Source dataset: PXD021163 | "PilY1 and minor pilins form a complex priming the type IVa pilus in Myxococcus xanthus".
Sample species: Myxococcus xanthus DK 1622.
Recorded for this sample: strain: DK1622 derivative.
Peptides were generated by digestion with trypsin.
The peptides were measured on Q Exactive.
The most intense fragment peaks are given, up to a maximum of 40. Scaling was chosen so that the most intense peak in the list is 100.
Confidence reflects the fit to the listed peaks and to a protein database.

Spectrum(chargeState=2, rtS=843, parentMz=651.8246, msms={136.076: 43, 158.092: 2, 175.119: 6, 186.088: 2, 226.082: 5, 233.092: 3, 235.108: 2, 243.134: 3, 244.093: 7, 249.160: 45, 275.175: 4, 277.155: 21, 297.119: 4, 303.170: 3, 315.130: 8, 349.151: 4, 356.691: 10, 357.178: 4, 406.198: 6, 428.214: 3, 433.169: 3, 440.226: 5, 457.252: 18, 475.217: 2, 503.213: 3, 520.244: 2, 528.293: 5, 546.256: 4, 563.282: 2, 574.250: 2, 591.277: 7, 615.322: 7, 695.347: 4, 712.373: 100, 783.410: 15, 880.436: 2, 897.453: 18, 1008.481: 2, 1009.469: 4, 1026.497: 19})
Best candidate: YLENAPSAPANR (confident)
Modifications: none
Calculated monoisotopic mass: 1301.6364 Da
Matched intensity: 94%
Bonds covered: 8 of 11
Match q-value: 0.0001
Observed mass: 1301.635 Da
Order not fixed by the main ion series: Y1-L2, P9-N11
Fragment annotation: 136.076 (immonium Y), 158.092 (y1-NH3), 175.119 (y1), 186.088 (int(NA)), 226.082 (int(EN-H2O)), 243.134 (int(LE)), 244.093 (int(EN)), 249.160 (a2), 277.155 (b2), 297.119 (int(ENA-H2O)), 315.130 (int(ENA)), 356.691 (y7++), 357.178 (int(LEN)), 406.198 (b3), 428.214 (int(LENA)), 440.226 (y4-NH3), 457.252 (y4), 503.213 (b4-NH3), 520.244 (b4), 528.293 (y5), 563.282 (a5), 574.250 (b5-NH3), 591.277 (b5), 615.322 (y6), 695.347 (y7-NH3), 712.373 (y7), 783.410 (y8), 880.436 (y9-NH3), 897.453 (y9), 1008.481 (y10-H2O), 1009.469 (y10-NH3), 1026.497 (y10)